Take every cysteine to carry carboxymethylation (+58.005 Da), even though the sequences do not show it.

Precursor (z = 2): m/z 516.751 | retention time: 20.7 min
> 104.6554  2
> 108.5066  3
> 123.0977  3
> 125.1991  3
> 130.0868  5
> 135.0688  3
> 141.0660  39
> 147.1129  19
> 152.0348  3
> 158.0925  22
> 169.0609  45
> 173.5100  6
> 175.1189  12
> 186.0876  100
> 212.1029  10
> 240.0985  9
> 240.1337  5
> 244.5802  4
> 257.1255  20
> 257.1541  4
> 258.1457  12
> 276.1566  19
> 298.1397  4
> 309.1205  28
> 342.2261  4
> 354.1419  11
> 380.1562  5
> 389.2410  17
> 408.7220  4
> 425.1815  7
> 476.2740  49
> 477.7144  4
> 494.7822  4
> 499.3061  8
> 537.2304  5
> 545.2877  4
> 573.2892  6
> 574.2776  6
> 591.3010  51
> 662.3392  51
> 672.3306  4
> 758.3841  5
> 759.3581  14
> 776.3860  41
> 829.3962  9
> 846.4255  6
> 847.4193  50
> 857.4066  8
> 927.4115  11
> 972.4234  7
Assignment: ANANAN[+0.9840]SLEK
Posterior probability: 99%
PTMs: deamidation on N6
Theoretical neutral mass: 1031.4884 Da
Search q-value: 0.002
Source protein: MYH6_7 (MEDL_36678, A0A8S3SV11)
Protein positions: 1475-1484
Organism: Mytilus edulis
Fragment assignments: [(130.0868, "y1-NH3"), (147.1129, "y1"), (158.0925, "a2"), (169.0609, "b2-NH3"), (186.0876, "b2"), (240.0985, "b3-NH3"), (257.1255, "b3"), (258.1457, "y2-H2O"), (276.1566, "y2"), (354.1419, "b4-NH3"), (389.2410, "y3"), (425.1815, "b5-NH3"), (476.2740, "y4"), (573.2892, "y5-H2O"), (574.2776, "y5-NH3"), (591.3010, "y5"), (662.3392, "y6"), (759.3581, "y7-NH3"), (776.3860, "y7"), (847.4193, "y8")]

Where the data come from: Taxon: Mytilus edulis. Protease used: trypsin. The mass spectrometer was Orbitrap Fusion.